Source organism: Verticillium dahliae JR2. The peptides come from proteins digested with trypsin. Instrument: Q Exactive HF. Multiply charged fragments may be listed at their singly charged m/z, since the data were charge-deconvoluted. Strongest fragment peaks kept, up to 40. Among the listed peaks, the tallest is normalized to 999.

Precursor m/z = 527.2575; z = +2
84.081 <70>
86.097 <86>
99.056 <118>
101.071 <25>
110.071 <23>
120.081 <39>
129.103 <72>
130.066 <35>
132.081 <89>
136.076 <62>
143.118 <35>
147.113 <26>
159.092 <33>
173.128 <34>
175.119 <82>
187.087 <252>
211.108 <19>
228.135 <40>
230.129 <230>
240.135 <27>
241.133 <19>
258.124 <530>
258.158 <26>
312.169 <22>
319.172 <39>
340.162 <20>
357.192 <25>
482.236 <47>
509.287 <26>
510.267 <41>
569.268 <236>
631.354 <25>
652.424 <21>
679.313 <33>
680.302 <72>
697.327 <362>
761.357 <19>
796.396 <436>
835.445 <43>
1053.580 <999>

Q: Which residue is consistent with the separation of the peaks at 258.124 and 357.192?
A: Gap: 99.068 | Match: valine (V) | Residue mass: 99.068

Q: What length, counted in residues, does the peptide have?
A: 9 amino acid residues.

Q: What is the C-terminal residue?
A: The residue is arginine (R).

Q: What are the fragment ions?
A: 175.119 [y1 +R], 319.172 [y3 +GS], 482.236 [y4 +Y], 569.268 [y5 +S], 697.327 [y6 +Q], 796.396 [y7 +V], 258.124 [b2 +AW], 357.192 [b3 +V], 679.313 [y6-H2O], 680.302 [y6-NH3], 340.162 [y6-H2O++], 230.129 [a2], 228.135 [int(VQ)], 101.071 [imm. Q], 136.076 [imm. Y], 159.092 [imm. W]

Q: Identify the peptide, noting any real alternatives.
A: AWVQSYGSR
How sure: 99%

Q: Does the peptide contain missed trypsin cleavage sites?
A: None present.